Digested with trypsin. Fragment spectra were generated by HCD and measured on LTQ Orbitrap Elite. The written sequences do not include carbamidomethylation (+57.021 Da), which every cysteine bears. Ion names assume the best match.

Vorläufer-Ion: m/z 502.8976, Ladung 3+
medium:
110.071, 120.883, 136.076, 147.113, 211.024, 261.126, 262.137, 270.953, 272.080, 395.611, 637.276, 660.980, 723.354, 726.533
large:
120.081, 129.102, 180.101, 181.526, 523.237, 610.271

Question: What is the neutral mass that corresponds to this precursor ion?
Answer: Neutral mass: 1505.671 Da; formula: (m/z − 1.00728) × 3.

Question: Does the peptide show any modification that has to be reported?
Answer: Yes, the peptide bears oxidation on M2.

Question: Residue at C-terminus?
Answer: K, that is, lysine.

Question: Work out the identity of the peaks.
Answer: 147.113 [y1+ +K], 262.137 [y2+ +D], 523.237 [y5+ +SSS], 610.271 [y6+ +S], 723.354 [y7+ +L], 261.126 [b2+ +LM[+15.9949]], 637.276 [b5+ +FND], 129.102 [y1-H2O+], 120.081 [immonium F]

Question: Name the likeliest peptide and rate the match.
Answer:
  LM[+15.9949]FNDFLSSSSDK (prob. 0.99)

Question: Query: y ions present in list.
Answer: y1, y2, y5, y6 and y7.

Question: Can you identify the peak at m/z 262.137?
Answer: For m/z 262.137, the assignment is y2+: the last 2 residues (DK), charge 1+.

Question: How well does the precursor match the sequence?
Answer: Computed m/z 502.8975, giving +0.1 ppm error.